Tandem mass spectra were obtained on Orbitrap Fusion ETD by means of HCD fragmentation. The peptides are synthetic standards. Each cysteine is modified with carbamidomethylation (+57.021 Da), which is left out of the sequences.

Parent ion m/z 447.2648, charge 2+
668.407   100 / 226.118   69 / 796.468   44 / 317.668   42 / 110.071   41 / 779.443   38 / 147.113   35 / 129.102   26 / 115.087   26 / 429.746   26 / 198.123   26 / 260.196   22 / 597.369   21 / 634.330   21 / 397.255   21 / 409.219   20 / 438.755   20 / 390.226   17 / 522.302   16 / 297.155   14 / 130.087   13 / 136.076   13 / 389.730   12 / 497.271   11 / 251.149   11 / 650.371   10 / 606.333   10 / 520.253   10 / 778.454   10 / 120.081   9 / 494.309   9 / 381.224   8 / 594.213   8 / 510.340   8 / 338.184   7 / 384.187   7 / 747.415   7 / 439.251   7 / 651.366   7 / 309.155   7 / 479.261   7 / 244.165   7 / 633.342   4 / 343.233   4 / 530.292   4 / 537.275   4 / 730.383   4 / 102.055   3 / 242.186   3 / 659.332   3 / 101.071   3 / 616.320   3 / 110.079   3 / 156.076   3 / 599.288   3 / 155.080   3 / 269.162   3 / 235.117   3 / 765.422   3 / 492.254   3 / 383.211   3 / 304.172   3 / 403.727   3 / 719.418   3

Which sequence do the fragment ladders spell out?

The 2+ precursor at m/z 447.2648 corresponds to a neutral mass of 892.515 Da.

y ions: C-terminus first, starting mass water plus a proton (19.018):
y1 147.113: +128.095 = K
y2 260.196: +113.083 = L/I
y3 397.255: +137.059 = H
y4 510.340: +113.085 = L/I
y5 597.369: +87.029 = S
y6 668.407: +71.038 = A
y7 796.468: +128.061 = Q
From: last y ion; to: whole peptide (MH+); difference: 97.05 = P

b series from the N-terminal end, starting value H+ (1.007):
b2 226.118: +225.111 = maybe P + Q; order not shown
b3 297.155: +71.037 = A
b4 384.187: +87.032 = S
b5 497.271: +113.084 = L/I
b6 634.330: +137.059 = H
b7 747.415: +113.085 = L/I
Last b -> MH+ - H2O (whole peptide): 128.10 = K

The peptide that matches is PQASLHLK, with a calculated mass of 892.513 Da. Note that the steps do not separate L from I.

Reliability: confident, 99%
Identified fragments: immonium Q at 101.071, immonium H at 110.071, y1-H2O at 129.102, y1-NH3 at 130.087, y1 at 147.113, a2 at 198.123, b2 at 226.118, y2-H2O at 242.186, LH internal at 251.149, y2 at 260.196, a3 at 269.162, b3 at 297.155, b6-NH3(2+) at 309.155, b6(2+) at 317.668, SLH internal at 338.184, b4 at 384.187, y7-H2O(2+) at 389.730, y7-NH3(2+) at 390.226, y3 at 397.255, ASLH internal at 409.219, b5-H2O at 479.261, b5 at 497.271, y4 at 510.340, y5 at 597.369, a6 at 606.333, b6-H2O at 616.320, b6 at 634.330, y6 at 668.407, a7 at 719.418, b7-NH3 at 730.383, b7 at 747.415, y7-H2O at 778.454, y7-NH3 at 779.443, y7 at 796.468